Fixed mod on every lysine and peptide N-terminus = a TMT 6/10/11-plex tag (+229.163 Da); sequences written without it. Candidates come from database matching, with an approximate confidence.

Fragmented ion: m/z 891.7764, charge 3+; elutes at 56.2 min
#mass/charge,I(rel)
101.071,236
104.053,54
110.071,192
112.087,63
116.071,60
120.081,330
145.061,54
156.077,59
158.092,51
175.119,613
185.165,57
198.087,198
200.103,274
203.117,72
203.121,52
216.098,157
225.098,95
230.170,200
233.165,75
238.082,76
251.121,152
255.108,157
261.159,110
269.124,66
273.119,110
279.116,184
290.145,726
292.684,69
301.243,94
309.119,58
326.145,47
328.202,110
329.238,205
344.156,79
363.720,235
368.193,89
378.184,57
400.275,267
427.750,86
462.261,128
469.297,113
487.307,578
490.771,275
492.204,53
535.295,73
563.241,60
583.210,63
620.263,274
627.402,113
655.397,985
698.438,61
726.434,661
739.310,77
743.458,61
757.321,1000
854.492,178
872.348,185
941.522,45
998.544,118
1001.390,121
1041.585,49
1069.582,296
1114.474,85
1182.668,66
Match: VASPAAQSGAIFMVIEN[+0.9840]HGASDDR
Reliability: 99%
Next best: none
Matched intensity: 84%
Bond coverage: 19 of 23
Protein: Copper chaperone PCu(A)C (D1114_16400, A0AAX1UHT2)
Residues: 34-57
Observed mass: 2672.307 Da
Residues whose order the peaks leave open: P4-A5, F12-V14, S21-D22
Marked peaks:
imm. Q 101.071
imm. M 104.053
imm. H 110.071
imm. R-17 112.087
imm. F 120.081
int(SG) 145.061
y1-17 158.092
y1 175.119
int(QS-18) 198.087
int(AQ) 200.103
int(QS) 216.098
intact tag 230.170
int(IF-28) 233.165
int(FM-28) 251.121
int(IF) 261.159
y2-17 273.119
int(FM) 279.116
y2 290.145
a1 301.243
b1 329.238
int(AQSG) 344.156
int(PAAQ) 368.193
int(FMV) 378.184
b2 400.275
b3-18 469.297
b3 487.307
y4 492.204
y5 563.241
y6 620.263
a5 627.402
b5 655.397
a6 698.438
b6 726.434
y7-18 739.310
y7 757.321
b7 854.492
y8 872.348
b8 941.522
b9 998.544
y9 1001.390
a10 1041.585
b10 1069.582
y10 1114.474
b11 1182.668

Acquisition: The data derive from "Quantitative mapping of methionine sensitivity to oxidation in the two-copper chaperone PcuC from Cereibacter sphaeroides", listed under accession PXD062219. Sampled organism(s): Cereibacter sphaeroides. The study asks whether copper-coordinating methionines of the periplasmic copper chaperone PcuC differ in oxidation sensitivity from non-coordinating ones, and whether copper binding changes this. Purified apo or copper-loaded PcuC was oxidised with 18O-labelled hydrogen peroxide over time or labelled with a methionine-specific oxaziridine probe at increasing doses. Per-residue oxidation was quantified by TMT-multiplexed LC-MS/MS in triplicate. Conditions of this sample: material: purified recombinant protein (PcuC). Proteins were cut into peptides with trypsin. Acquired on Q Exactive.